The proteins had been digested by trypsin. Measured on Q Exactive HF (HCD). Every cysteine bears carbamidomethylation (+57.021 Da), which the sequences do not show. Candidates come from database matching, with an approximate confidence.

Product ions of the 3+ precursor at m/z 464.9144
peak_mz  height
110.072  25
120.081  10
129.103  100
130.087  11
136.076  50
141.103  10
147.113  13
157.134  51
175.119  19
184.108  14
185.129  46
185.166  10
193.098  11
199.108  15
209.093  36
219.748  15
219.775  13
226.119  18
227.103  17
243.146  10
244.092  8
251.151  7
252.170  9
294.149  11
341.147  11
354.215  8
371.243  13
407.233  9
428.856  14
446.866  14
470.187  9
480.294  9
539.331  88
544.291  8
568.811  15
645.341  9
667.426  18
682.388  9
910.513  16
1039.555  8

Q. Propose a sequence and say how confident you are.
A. {"NKIAGYTTHLM[+15.9949]K": "99%"}

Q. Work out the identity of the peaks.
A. 129.103 y1-H2O; 136.076 imm Y; 110.072 imm H; 226.119 b2-NH3; 147.113 y1; 294.149 y2; 130.087 y1-NH3; 243.146 b2; 645.341 y5; 407.233 y3; 480.294 y4-CH4SO; 682.388 y6-CH4SO; 544.291 y4

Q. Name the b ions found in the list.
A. b2.

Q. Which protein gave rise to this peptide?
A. Small ribosomal subunit protein eS17B (RPS17B, P14127), residues 48 to 59 (shared; other genes: 1).

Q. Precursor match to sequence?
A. Compared with the calculated m/z (464.9150), the error amounts to -1.3 ppm.